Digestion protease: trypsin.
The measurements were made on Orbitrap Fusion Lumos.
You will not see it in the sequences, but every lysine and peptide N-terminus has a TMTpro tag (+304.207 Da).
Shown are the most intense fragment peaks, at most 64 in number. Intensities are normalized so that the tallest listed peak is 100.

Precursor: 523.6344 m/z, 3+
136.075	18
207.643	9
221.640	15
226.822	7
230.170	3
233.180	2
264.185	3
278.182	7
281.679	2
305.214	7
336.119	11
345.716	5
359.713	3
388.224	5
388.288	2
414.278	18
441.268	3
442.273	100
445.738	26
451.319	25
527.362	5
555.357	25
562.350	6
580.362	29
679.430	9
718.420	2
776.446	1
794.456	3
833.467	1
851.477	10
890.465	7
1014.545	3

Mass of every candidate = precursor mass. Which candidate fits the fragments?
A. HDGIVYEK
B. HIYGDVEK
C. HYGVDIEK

Answer: B
The matched b and y ions number 4 for A, 15 for B and 4 for C.

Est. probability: 0.99
Peak annotations: 451.319 [y1]; 580.362 [y2]; 679.430 [y3]; 794.456 [y4]; 851.477 [y5]; 1014.545 [y6]; 442.273 [b1]; 221.640 [b1^2+]; 555.357 [b2]; 278.182 [b2^2+]; 718.420 [b3]; 359.713 [b3^2+]; 388.224 [b4^2+]; 890.465 [b5]; 445.738 [b5^2+]; 562.350 [y2-H2O]; 281.679 [y2-H2O^2+]; 776.446 [y4-H2O]; 833.467 [y5-H2O]; 414.278 [a1]; 527.362 [a2]; 336.119 [internal-YGD]; 136.075 [imm Y]; 305.214 [intact tag]